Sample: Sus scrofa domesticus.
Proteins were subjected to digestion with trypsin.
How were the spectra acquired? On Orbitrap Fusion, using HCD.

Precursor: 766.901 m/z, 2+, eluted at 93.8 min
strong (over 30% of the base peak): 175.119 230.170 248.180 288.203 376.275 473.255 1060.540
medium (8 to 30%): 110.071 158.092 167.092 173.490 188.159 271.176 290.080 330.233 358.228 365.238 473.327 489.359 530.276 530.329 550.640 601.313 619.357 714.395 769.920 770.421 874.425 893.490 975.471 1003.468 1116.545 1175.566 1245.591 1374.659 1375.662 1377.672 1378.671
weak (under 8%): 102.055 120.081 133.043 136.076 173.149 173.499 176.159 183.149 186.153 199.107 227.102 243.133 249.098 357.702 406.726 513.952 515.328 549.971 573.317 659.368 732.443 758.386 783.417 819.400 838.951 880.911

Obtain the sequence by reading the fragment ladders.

Given a precursor m/z of 766.901 and a charge of 2+, the neutral mass equals 1531.787 Da.

y ladder, read from the C-terminal end, beginning with water plus a proton (19.018):
y1 175.119: +156.101 = R
y2 288.203: +113.084 = L/I
y4 530.329: +242.126 = tentatively E + L/I, order unknown
y5 659.368: +129.039 = E
y6 819.400: +160.032 = C(+57.02)
y ion 1060.540: +241.140 = tentatively L/I + Q, order unknown
y ion 1175.566: +115.026 = D
The gap from the last y ion to the whole peptide (MH+) is 357.23, which corresponds to Q with the terminal +229.16

b-ion series, N-terminus onward, starting at 1.007 (a proton):
b1 358.228: +357.221 = Q with the terminal +229.16
b2 473.255: +115.027 = D
b3 530.276: +57.021 = G
b4 601.313: +71.037 = A
b5 714.395: +113.082 = L/I
b6 874.425: +160.030 = C(+57.02)
b7 1003.468: +129.043 = E
b8 1116.545: +113.077 = L/I
b9 1245.591: +129.046 = E
Final b -> MH+ less water: 269.19 = tentatively L/I + R, order unknown

Matched to (+229.16)-QDGALC(+57.02)ELEIR, 1531.787 Da calc. Note that the steps do not separate L from I.

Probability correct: 99%
Ion assignments:
230.170,intact tag
288.203,y2
175.119,y1
1060.540,y9
473.255,b2
714.395,b5
1003.468,b7
601.313,b4
358.228,b1
1245.591,b9
1175.566,y10
330.233,a1
530.329,y4
1116.545,b8
874.425,b6
271.176,y2-NH3
158.092,y1-NH3
290.080,internal C(+57.02)E
530.276,b3
975.471,a7
758.386,prec-NH3++
102.055,imm E
573.317,a4
659.368,y5
819.400,y6
133.043,imm C(cam)
243.133,internal EL